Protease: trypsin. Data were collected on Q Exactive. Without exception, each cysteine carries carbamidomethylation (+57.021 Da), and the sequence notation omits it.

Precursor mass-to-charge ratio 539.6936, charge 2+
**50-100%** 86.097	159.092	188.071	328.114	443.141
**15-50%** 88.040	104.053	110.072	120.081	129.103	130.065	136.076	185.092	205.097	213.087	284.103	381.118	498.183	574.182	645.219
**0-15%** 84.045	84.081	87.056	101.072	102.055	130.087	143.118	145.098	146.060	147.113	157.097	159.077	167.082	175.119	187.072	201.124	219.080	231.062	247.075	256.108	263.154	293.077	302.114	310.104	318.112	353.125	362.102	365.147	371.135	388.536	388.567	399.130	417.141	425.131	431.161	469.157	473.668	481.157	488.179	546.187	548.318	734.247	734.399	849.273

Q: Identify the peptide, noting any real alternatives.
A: DPDDMADNW
Estimated confidence: high, 99%

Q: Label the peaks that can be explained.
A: imm N (87.056) | a1+ (88.040) | imm M (104.053) | internal AD-CO (159.077) | imm W (159.092) | a2+ (185.092) | internal AD (187.072) | y1+ (205.097) | b2+ (213.087) | internal DM-CO (219.080) | internal DD (231.062) | internal DM (247.075) | y2-NH3+ (302.114) | b3-H2O+ (310.104) | internal DMA (318.112) | b3+ (328.114) | internal DDM (362.102) | y3-NH3+ (417.141) | b4-H2O+ (425.131) | b4+ (443.141) | y4-NH3+ (488.179) | a5+ (546.187) | b5+ (574.182) | b6+ (645.219) | y6-NH3+ (734.247) | y7-NH3+ (849.273)

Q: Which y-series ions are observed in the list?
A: y1.